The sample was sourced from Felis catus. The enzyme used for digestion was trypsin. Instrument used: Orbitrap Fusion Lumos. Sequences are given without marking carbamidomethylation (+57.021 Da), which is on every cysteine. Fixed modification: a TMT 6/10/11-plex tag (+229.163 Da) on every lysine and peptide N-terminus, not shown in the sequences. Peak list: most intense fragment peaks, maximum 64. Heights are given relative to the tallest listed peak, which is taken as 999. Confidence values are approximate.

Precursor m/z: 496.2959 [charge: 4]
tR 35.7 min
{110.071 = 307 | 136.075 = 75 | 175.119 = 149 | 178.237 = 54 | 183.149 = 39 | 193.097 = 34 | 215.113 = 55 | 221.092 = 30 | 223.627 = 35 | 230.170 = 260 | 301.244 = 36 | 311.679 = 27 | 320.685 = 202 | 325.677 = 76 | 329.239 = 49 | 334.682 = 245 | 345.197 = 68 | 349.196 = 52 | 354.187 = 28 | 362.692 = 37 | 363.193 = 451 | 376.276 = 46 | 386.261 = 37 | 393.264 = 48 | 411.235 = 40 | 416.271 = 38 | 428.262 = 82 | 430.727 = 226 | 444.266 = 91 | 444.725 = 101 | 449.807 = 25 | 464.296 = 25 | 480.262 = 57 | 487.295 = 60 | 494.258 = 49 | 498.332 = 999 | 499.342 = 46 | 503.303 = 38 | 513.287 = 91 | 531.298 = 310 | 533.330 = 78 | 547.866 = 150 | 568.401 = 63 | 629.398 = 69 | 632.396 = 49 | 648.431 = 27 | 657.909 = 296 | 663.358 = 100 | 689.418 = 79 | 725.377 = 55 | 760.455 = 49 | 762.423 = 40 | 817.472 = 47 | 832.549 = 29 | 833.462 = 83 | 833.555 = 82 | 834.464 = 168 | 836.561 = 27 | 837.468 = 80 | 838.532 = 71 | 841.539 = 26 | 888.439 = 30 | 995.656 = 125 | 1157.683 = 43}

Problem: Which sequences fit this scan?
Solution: DVSHGYVPIKPGVR
Estimated probability: 0.99
Not ruled out: none

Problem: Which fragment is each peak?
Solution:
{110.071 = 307 [immonium H] | 136.075 = 75 [immonium Y] | 175.119 = 149 [y1] | 178.237 = 54 [?] | 183.149 = 39 [?] | 193.097 = 34 [int(GY-28)] | 215.113 = 55 [?] | 221.092 = 30 [int(GY)] | 223.627 = 35 [?] | 230.170 = 260 [whole tag] | 301.244 = 36 [?] | 311.679 = 27 [?] | 320.685 = 202 [?] | 325.677 = 76 [b4-18^2] | 329.239 = 49 [?] | 334.682 = 245 [b4^2] | 345.197 = 68 [b1] | 349.196 = 52 [?] | 354.187 = 28 [b5-18^2] | 362.692 = 37 [?] | 363.193 = 451 [b5^2] | 376.276 = 46 [?] | 386.261 = 37 [?] | 393.264 = 48 [y5^2] | 411.235 = 40 [y4-17] | 416.271 = 38 [a2] | 428.262 = 82 [y4] | 430.727 = 226 [?] | 444.266 = 91 [b2] | 444.725 = 101 [b6^2] | 449.807 = 25 [y6^2] | 464.296 = 25 [?] | 480.262 = 57 [?] | 487.295 = 60 [?] | 494.258 = 49 [b7^2] | 498.332 = 999 [y7^2] | 499.342 = 46 [?] | 503.303 = 38 [a3] | 513.287 = 91 [b3-18] | 531.298 = 310 [b3] | 533.330 = 78 [?] | 547.866 = 150 [y8^2] | 568.401 = 63 [int(PIK)] | 629.398 = 69 [y9^2] | 632.396 = 49 [?] | 648.431 = 27 [?] | 657.909 = 296 [y10^2] | 663.358 = 100 [?] | 689.418 = 79 [?] | 725.377 = 55 [b5] | 760.455 = 49 [?] | 762.423 = 40 [?] | 817.472 = 47 [b11-18^2] | 832.549 = 29 [?] | 833.462 = 83 [?] | 833.555 = 82 [?] | 834.464 = 168 [?] | 836.561 = 27 [?] | 837.468 = 80 [?] | 838.532 = 71 [?] | 841.539 = 26 [?] | 888.439 = 30 [b6] | 995.656 = 125 [y7] | 1157.683 = 43 [?]}

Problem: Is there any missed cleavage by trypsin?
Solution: No missed cleavages.

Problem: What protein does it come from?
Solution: AB hydrolase-1 domain-containing protein (EPHX2, A0ABI7ZL20), residues 235 to 248.

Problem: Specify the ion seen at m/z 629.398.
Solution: The peak at m/z 629.398 comes from y9^2, that is, the last 9 residues (YVPIKPGVR), charge 2+.

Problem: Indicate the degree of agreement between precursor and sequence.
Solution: theoretical_mz=496.2951; error=+1.5 ppm.